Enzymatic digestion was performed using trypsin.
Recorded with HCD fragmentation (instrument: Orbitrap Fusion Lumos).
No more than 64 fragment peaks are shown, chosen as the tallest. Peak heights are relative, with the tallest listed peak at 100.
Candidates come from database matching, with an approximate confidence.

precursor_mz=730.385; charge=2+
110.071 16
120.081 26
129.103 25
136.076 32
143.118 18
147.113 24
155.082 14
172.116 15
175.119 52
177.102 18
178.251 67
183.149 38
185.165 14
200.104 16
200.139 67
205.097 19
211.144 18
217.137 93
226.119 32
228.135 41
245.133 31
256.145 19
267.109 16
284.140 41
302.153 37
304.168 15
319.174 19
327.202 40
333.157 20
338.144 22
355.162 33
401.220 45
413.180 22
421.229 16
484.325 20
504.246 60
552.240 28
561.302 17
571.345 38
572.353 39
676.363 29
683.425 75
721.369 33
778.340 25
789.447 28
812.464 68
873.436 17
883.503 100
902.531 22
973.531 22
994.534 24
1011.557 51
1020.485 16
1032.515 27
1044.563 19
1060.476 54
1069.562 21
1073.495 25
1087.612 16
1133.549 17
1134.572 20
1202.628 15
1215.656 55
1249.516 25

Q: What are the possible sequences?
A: MIGFQAEGAAPIVR
Confidence in the match: strong
Runners-up: nothing close

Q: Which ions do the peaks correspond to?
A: 175.119 -> y1 +R, 484.325 -> y4 +PIV, 683.425 -> y7 +GAA, 812.464 -> y8 +E, 883.503 -> y9 +A, 1011.557 -> y10 +Q, 1215.656 -> y12 +GF, 245.133 -> b2 +MI, 302.153 -> b3 +G, 994.534 -> y10-17, 284.140 -> b3-18, 217.137 -> a2, 200.104 -> internal GAA, 333.157 -> internal GFQ, 120.081 -> immonium F

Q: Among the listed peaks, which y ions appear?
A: y1, y4, y7, y8, y9, y10 and y12.

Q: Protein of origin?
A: Threonine synthase (Moth_1306, Q2RIX0), residues 213 to 226; it is shared, with other genes numbering 1.

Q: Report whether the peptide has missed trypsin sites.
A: Missed cleavages: none.

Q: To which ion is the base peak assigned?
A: mz=883.503; ion=y9; description=the last 9 residues (AEGAAPIVR), charge 1+